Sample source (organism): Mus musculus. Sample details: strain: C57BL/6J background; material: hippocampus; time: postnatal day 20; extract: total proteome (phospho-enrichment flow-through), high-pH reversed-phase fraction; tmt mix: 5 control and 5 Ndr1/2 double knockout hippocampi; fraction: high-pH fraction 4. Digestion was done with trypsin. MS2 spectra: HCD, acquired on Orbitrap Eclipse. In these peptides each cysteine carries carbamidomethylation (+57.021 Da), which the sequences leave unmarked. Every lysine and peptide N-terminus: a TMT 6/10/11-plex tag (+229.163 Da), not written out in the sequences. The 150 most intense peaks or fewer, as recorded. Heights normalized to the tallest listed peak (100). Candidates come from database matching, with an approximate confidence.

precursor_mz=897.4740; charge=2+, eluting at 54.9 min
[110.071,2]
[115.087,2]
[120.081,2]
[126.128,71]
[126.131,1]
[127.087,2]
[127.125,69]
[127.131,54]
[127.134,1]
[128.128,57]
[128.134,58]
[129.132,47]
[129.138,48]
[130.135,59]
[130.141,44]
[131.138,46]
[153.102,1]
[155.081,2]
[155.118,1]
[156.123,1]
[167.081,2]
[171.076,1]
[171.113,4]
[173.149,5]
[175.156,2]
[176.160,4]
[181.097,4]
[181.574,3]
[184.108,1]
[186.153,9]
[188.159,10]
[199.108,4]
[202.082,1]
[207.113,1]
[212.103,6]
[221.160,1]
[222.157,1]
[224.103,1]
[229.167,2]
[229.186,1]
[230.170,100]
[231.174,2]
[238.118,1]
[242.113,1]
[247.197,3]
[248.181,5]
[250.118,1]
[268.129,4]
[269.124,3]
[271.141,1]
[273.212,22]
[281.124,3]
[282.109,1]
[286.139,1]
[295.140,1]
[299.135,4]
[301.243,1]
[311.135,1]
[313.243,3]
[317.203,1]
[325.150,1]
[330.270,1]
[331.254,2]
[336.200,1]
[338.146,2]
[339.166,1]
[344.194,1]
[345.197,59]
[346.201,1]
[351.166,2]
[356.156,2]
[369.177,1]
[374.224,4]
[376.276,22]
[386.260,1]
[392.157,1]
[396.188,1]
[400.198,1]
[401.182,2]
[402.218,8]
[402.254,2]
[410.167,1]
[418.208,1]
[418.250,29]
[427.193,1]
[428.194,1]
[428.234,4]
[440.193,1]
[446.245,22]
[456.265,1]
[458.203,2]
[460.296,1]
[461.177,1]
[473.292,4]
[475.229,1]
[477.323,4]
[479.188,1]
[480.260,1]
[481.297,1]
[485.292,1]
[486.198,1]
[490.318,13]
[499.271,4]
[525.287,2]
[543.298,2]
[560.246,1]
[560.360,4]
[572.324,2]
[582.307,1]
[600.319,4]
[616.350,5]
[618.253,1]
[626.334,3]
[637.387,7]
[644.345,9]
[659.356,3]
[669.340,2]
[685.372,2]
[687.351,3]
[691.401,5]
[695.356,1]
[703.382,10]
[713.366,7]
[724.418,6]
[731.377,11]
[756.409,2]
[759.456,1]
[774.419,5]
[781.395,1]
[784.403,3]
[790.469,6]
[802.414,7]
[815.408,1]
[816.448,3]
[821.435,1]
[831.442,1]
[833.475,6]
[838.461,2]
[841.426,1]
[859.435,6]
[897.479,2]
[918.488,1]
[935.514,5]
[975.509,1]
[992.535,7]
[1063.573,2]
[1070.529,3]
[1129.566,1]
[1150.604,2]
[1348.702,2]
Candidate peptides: {"DTPTSAGPNSFNK": "99%"}
Modifications: only the fixed ones
Molecular formula: C72[13C]8H126N18[15N]2O26
Monoisotopic mass: 1792.9361 Da
Precursor error: -1.5 ppm
Explained intensity: 83%
Cleavages seen: 12 of 12
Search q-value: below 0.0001
Source protein: PEST proteolytic signal-containing nuclear protein (Pcnp, Q6P8I4)
Protein positions: 138-150
Protein's organism: Mus musculus
Neutral mass: 1792.933 Da
Ions assigned: 376.276 -> y1, 490.318 -> y2, 637.387 -> y3, 724.418 -> y4, 838.461 -> y5, 935.514 -> y6, 992.535 -> y7, 1063.573 -> y8, 1150.604 -> y9, 626.334 -> y10++, 1348.702 -> y11, 345.197 -> b1, 446.245 -> b2, 543.298 -> b3, 644.345 -> b4, 731.377 -> b5, 802.414 -> b6, 859.435 -> b7, 1070.529 -> b9, 473.292 -> y2-NH3, 821.435 -> y5-NH3, 918.488 -> y6-NH3, 975.509 -> y7-NH3, 428.234 -> b2-H2O, 525.287 -> b3-H2O, 713.366 -> b5-H2O, 784.403 -> b6-H2O, 841.426 -> b7-H2O, 317.203 -> a1, 418.250 -> a2, 616.350 -> a4, 703.382 -> a5, 774.419 -> a6, 831.442 -> a7, 897.479 -> precursor++, 127.087 -> int. GP-CO, 155.081 -> int. GP, 171.113 -> int. TP-CO, 181.097 -> int. TP-H2O, 184.108 -> int. PN-CO, 199.108 -> int. TP, 202.082 -> int. NS, 212.103 -> int. PN, 268.129 -> int. PTS-H2O, 269.124 -> int. GPN, 281.124 -> int. PNS-H2O, 286.139 -> int. PTS, 299.135 -> int. PNS, 356.156 -> int. GPNS, 560.246 -> int. PNSFN, 120.081 -> imm F, 230.170 -> cleaved tag, 126.128 -> reporter, 126.131 -> reporter, 127.125 -> reporter, 127.131 -> reporter, 127.134 -> reporter, 128.128 -> reporter, 128.134 -> reporter, 129.132 -> reporter, 129.138 -> reporter, 130.135 -> reporter, 130.141 -> reporter, 131.138 -> reporter, 231.174 -> cleaved tag isotope, 346.201 -> b1 isotope